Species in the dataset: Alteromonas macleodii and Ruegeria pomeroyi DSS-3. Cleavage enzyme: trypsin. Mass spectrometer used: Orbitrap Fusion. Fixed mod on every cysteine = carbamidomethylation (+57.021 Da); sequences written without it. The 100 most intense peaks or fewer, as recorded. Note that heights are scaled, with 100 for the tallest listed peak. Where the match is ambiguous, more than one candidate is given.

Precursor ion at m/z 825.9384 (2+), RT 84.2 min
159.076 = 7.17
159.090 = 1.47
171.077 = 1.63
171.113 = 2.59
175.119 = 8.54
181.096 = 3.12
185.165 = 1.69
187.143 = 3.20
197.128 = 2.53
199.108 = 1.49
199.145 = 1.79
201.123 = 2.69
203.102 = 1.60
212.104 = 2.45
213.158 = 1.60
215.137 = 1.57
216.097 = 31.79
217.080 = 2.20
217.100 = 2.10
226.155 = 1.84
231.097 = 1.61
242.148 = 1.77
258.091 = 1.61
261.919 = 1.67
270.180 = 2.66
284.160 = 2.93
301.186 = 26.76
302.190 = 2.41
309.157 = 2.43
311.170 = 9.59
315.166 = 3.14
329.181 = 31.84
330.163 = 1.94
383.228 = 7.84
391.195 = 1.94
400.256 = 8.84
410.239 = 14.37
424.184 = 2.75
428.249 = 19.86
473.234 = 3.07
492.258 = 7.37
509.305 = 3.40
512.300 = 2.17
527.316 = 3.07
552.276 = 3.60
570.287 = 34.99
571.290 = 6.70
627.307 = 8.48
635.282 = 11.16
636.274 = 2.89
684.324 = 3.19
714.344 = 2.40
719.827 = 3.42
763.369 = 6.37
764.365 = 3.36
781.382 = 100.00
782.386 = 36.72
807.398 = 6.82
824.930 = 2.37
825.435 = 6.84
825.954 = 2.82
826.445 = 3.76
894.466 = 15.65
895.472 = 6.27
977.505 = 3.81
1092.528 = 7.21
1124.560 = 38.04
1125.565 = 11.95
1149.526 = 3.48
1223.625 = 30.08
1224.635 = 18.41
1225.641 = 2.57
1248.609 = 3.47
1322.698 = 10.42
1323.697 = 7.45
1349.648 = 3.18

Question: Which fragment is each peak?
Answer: y4 (473.234); y5 +P (570.287); y6 +G (627.307); y7 +G (684.324); y8 +P (781.382); y8²⁺ (391.195); y9 +I (894.466); y11 +TE (1124.560); y12 +V (1223.625); y13 +V (1322.698); b2 +SA (159.076); b3 +G (216.097); b4 +L (329.181); b5 +V (428.249); b6 +V (527.316); y5-H2O (552.276); y8-H2O (763.369); b4-H2O (311.170); b5-H2O (410.239); b6-H2O (509.305); a4 (301.186); a5 (400.256); internal GL (171.113); internal LV-CO (185.165); internal VV (199.145); internal VT (201.123); internal TE-CO (203.102); internal PN (212.104); internal LV (213.158); internal TE (231.097); internal AGL (242.148); internal GLV (270.180); internal PPN (309.157); internal VTE (330.163); internal PPND (424.184); b3 M+1 (217.100); a4 M+1 (302.190); y5 M+1 (571.290); y8 M+1 (782.386); y9 M+1 (895.472); y11 M+1 (1125.565); y12 M+1 (1224.635); y12 M+2 (1225.641); y13 M+1 (1323.697)

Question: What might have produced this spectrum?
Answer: SAGLVVTEIPGGPPNDK (0.99)

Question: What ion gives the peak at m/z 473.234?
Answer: m/z 473.234 = y4; the last 4 residues (PNDK), charge 1+.

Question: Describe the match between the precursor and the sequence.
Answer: The m/z calculates to 825.9385, so the error is -0.1 ppm.